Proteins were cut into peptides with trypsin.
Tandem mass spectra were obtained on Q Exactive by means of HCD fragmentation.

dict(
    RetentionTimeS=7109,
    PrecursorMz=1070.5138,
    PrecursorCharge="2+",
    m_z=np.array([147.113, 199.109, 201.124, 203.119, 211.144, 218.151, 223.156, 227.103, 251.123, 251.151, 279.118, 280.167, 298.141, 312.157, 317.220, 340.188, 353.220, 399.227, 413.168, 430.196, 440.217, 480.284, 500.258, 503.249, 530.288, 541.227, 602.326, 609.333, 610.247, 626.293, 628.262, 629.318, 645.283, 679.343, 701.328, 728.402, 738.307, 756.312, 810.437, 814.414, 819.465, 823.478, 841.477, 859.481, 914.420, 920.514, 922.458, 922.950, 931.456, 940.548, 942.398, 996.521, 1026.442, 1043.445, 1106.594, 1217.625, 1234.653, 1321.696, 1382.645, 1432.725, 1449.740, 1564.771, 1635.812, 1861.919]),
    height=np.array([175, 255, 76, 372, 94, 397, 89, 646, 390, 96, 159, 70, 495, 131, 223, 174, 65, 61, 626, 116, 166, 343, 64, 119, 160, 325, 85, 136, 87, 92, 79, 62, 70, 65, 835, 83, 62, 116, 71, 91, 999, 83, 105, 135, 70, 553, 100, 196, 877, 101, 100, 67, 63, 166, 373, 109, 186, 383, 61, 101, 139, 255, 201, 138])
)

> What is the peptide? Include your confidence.
#1 FMPEADQSQWTPLEYVAK - 99%

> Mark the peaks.
- y1, 147.113
- int(TP), 199.109
- y2-NH3, 201.124
- int(PL), 211.144
- y2, 218.151
- int(PE), 227.103
- a2, 251.123
- b2, 279.118
- int(PEA), 298.141
- y3, 317.220
- int(PLE), 340.188
- int(PEAD), 413.168
- y4, 480.284
- int(PLEY), 503.249
- int(PEADQ), 541.227
- int(PLEYV), 602.326
- y5, 609.333
- int(PEADQS), 628.262
- y7, 819.465
- y8, 920.514
- y16-H2O(2+), 922.458
- y16-NH3(2+), 922.950
- y16(2+), 931.456
- y9, 1106.594
- y10-NH3, 1217.625
- y10, 1234.653
- y11, 1321.696
- y12-NH3, 1432.725
- y12, 1449.740
- y13, 1564.771
- y14, 1635.812
- y16, 1861.919